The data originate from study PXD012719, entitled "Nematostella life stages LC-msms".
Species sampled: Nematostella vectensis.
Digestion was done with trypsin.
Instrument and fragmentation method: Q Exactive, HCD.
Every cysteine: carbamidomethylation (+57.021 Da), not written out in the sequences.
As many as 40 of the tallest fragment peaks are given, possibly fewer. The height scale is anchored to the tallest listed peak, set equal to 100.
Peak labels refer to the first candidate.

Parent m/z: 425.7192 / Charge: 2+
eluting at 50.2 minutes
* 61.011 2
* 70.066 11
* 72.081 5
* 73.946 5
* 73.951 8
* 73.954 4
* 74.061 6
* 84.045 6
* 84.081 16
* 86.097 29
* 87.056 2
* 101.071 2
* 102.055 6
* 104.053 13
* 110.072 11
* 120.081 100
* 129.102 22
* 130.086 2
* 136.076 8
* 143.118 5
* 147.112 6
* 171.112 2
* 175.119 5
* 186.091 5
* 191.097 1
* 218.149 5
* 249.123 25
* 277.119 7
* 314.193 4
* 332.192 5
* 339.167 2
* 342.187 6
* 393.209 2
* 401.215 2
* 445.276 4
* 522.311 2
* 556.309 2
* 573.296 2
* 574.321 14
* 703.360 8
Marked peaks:
84.045: imm. E-H2O
84.081: imm. K-NH3
86.097: imm. L/I
87.056: imm. N
102.055: imm. E
120.081: imm. F
129.102: y1-H2O
130.086: y1-NH3
147.112: y1
218.149: y2
249.123: a2
277.119: b2
332.192: y3
445.276: y4
556.309: y5-H2O
574.321: y5
703.360: y6
Best candidate: FEELNAK, very strong, 99%
Modified residues: none | Formula: C38H59N9O13 | Monoisotopic mass: 849.4232 Da | Error: +0.7 ppm | Intensity explained: 70% | Species: Nematostella vectensis | Order taken from the database: none